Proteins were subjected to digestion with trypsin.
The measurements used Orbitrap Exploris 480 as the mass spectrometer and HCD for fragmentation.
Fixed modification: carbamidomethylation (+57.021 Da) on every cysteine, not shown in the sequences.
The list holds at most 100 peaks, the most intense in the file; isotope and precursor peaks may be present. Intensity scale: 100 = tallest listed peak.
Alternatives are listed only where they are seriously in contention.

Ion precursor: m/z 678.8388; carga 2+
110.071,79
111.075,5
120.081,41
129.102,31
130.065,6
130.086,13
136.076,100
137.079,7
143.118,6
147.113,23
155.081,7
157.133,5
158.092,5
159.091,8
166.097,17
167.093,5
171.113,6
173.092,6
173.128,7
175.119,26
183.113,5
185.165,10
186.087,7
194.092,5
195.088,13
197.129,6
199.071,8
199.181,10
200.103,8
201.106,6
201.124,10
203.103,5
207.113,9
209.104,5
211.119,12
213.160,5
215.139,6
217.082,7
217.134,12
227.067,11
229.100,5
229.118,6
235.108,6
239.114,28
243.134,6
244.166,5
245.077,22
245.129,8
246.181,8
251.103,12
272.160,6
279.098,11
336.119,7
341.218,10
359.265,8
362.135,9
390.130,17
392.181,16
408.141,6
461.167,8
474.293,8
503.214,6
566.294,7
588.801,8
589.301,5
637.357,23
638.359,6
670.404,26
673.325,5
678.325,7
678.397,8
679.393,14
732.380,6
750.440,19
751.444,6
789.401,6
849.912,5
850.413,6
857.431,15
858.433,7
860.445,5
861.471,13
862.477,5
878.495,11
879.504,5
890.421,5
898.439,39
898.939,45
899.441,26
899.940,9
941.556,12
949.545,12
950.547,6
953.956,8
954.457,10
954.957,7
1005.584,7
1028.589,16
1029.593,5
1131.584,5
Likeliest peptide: EDYAQIYDLVK
Estimated confidence: 0.99
Chemical formula: C62H93N13O21 | Intensity explained: 32% | Bonds covered: 9 of 10 | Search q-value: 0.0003
Ions assigned: 129.102 (y(1)-H2O); 130.086 (y(1)-NH3); 136.076 (imm Y); 137.079 (imm Y iso1); 147.113 (y(1)); 217.082 (a(2)); 227.067 (b(2)-H2O); 245.077 (b(2)); 246.181 (y(2)); 359.265 (y(3)); 390.130 (b(3)-H2O); 392.181 (internal IYD); 408.141 (b(3)); 461.167 (b(4)-H2O); 474.293 (y(4)); 637.357 (y(5)); 638.359 (y(5) iso1); 750.440 (y(6)); 751.444 (y(6) iso1); 861.471 (y(7)-NH3); 862.477 (y(7)-NH3 iso1); 878.495 (y(7)); 879.504 (y(7) iso1); 949.545 (y(8)); 950.547 (y(8) iso1)